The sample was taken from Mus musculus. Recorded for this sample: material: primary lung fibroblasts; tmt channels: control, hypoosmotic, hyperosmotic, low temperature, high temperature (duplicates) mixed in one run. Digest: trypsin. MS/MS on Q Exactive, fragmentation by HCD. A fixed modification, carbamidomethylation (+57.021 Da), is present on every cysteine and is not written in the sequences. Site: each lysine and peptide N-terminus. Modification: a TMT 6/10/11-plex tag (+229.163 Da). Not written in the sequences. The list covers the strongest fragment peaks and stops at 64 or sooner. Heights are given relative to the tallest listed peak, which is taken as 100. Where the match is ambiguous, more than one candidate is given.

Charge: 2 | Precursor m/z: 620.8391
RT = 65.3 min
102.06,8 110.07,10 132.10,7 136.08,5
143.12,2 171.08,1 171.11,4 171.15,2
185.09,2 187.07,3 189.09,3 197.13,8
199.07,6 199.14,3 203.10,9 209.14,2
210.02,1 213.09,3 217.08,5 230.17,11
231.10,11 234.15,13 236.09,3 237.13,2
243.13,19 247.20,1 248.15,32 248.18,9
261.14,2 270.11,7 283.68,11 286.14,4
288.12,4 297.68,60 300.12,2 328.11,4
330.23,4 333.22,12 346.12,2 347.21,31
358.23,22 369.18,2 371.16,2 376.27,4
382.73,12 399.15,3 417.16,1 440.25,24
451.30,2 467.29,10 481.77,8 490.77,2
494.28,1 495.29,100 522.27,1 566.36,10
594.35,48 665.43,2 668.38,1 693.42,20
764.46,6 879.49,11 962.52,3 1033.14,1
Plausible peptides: {"QHVVADTEL": "99%"}
PTMs: only the fixed ones | Formula: C51[13C]4H90N13[15N]O18 | Bonds covered: 8 of 8 | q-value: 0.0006 | Precursor neutral mass: 1239.664 Da | Order not shown by the fragments: none
Ions assigned:
102.06,8 [immonium E] 110.07,10 [immonium H] 132.10,7 [y1] 136.08,5 [n/a]
143.12,2 [internal VA-CO] 171.08,1 [n/a] 171.11,4 [internal VA] 171.15,2 [internal VV-CO]
185.09,2 [n/a] 187.07,3 [internal AD] 189.09,3 [internal DT-CO] 197.13,8 [n/a]
199.07,6 [internal DT-H2O] 199.14,3 [internal VV] 203.10,9 [internal TE-CO] 209.14,2 [internal HV-CO]
210.02,1 [n/a] 213.09,3 [internal TE-H2O] 217.08,5 [internal DT] 230.17,11 [intact tag]
231.10,11 [internal TE] 234.15,13 [n/a] 236.09,3 [n/a] 237.13,2 [internal HV]
243.13,19 [y2-H2O] 247.20,1 [n/a] 248.15,32 [n/a] 248.18,9 [n/a]
261.14,2 [y2] 270.11,7 [internal ADT-H2O] 283.68,11 [n/a] 286.14,4 [internal VAD]
288.12,4 [internal ADT] 297.68,60 [n/a] 300.12,2 [n/a] 328.11,4 [internal DTE-H2O]
330.23,4 [a1] 333.22,12 [n/a] 346.12,2 [internal DTE] 347.21,31 [b4^2+]
358.23,22 [b1] 369.18,2 [n/a] 371.16,2 [n/a] 376.27,4 [n/a]
382.73,12 [b5^2+] 399.15,3 [n/a] 417.16,1 [internal ADTE] 440.25,24 [b6^2+]
451.30,2 [n/a] 467.29,10 [a2] 481.77,8 [b7-H2O^2+] 490.77,2 [b7^2+]
494.28,1 [n/a] 495.29,100 [b2] 522.27,1 [n/a] 566.36,10 [a3]
594.35,48 [b3] 665.43,2 [a4] 668.38,1 [n/a] 693.42,20 [b4]
764.46,6 [b5] 879.49,11 [b6] 962.52,3 [b7-H2O] 1033.14,1 [n/a]